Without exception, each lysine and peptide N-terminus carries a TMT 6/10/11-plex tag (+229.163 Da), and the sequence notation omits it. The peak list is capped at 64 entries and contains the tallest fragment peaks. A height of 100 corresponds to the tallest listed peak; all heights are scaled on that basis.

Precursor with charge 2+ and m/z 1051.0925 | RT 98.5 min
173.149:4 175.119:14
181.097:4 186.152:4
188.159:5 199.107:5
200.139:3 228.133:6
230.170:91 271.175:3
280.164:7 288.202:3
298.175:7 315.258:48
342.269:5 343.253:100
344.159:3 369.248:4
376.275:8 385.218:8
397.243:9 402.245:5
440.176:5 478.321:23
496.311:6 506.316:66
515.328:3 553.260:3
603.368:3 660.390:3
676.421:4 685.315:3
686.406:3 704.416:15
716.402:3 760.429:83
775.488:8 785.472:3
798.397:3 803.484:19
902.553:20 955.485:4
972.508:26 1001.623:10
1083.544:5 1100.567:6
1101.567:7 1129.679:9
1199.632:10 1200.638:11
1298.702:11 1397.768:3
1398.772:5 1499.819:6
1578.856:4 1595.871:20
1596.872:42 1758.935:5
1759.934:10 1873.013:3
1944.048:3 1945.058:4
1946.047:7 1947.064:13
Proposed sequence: LYPTVVVQPDGSTINIR (99%)
Modifications: only the fixed ones; Chemical formula: C92[13C]4H158N23[15N]O28; Monoisotopic mass: 2100.1782 Da; Mass error: -3.7 ppm; Explained intensity: 83%; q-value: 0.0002; Neutral mass: 2100.170 Da; Residues the ladder does not order: P9-D10, S12-T13
Fragment assignments:
175.119 → y1
181.097 → int PT-H2O
199.107 → int PT
200.139 → int VQ-CO
228.133 → int VQ
230.170 → cleaved tag
271.175 → y2-NH3
280.164 → int PTV-H2O
288.202 → y2
298.175 → int PTV
315.258 → a1
343.253 → b1
385.218 → y3-NH3
397.243 → int PTVV
402.245 → y3
478.321 → a2
496.311 → int PTVVV
506.316 → b2
515.328 → y4
603.368 → b3
676.421 → a4
686.406 → b4-H2O
704.416 → b4
760.429 → y7
775.488 → a5
785.472 → b5-H2O
803.484 → b5
902.553 → b6
955.485 → y9-NH3
972.508 → y9
1001.623 → b7
1083.544 → y10-NH3
1100.567 → y10
1101.567 → y10 isotope
1129.679 → b8
1199.632 → y11
1200.638 → y11 isotope
1298.702 → y12
1397.768 → y13
1398.772 → b11
1578.856 → y15-NH3
1595.871 → y15
1758.935 → y16

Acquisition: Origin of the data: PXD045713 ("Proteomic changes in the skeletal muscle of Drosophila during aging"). The sample comes from Drosophila melanogaster. The sample: run type: fraction series; strain: w1118; material: thorax (skeletal muscle), male; mixed conditions: age 1 week and 8 weeks; fraction: 2. Digestion protease: trypsin. Fragment spectra were generated by HCD and measured on Orbitrap Fusion.